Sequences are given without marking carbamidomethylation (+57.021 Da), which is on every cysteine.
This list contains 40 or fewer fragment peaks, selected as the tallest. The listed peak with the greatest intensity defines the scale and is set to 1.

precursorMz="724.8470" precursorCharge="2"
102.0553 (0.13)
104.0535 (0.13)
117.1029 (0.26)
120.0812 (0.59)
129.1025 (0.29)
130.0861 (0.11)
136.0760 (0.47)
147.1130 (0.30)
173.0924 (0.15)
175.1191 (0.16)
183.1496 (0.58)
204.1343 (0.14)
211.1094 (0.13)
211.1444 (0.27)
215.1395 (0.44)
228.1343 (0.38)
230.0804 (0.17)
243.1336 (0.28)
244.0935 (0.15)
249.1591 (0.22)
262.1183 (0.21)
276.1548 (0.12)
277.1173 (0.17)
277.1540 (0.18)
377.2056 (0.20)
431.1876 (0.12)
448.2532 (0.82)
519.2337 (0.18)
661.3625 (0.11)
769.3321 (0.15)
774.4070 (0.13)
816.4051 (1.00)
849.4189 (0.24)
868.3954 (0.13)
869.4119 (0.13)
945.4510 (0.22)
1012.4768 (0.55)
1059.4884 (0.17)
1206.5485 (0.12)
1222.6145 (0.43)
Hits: {"ELFNEPTVSCPR": "99%"}
Bond coverage: 6 of 11
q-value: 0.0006
Protein: Phospholipase B1, membrane-associated (Plb1, Q3TTY0)
Residues: 567-578
Precursor neutral mass: 1447.679 Da
Order taken from the database: E1-L2, P6-V8, S9-P11
Fragment matches:
102.0553 (0.13) (a1)
104.0535 (0.13) (n/a)
117.1029 (0.26) (n/a)
120.0812 (0.59) (imm F)
129.1025 (0.29) (n/a)
130.0861 (0.11) (n/a)
136.0760 (0.47) (n/a)
147.1130 (0.30) (n/a)
173.0924 (0.15) (n/a)
175.1191 (0.16) (y1)
183.1496 (0.58) (n/a)
204.1343 (0.14) (n/a)
211.1094 (0.13) (n/a)
211.1444 (0.27) (n/a)
215.1395 (0.44) (a2)
228.1343 (0.38) (n/a)
230.0804 (0.17) (n/a)
243.1336 (0.28) (b2)
244.0935 (0.15) (n/a)
249.1591 (0.22) (n/a)
262.1183 (0.21) (n/a)
276.1548 (0.12) (n/a)
277.1173 (0.17) (n/a)
277.1540 (0.18) (n/a)
377.2056 (0.20) (n/a)
431.1876 (0.12) (n/a)
448.2532 (0.82) (n/a)
519.2337 (0.18) (y4)
661.3625 (0.11) (n/a)
769.3321 (0.15) (n/a)
774.4070 (0.13) (n/a)
816.4051 (1.00) (y7)
849.4189 (0.24) (n/a)
868.3954 (0.13) (n/a)
869.4119 (0.13) (n/a)
945.4510 (0.22) (y8)
1012.4768 (0.55) (n/a)
1059.4884 (0.17) (y9)
1206.5485 (0.12) (y10)
1222.6145 (0.43) (n/a)

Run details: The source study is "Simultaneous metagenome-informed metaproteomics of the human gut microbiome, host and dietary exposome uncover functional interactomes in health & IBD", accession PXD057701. The study's record names Homo sapiens and Mus musculus. For digestion, trypsin was used. Fragmentation used: HCD.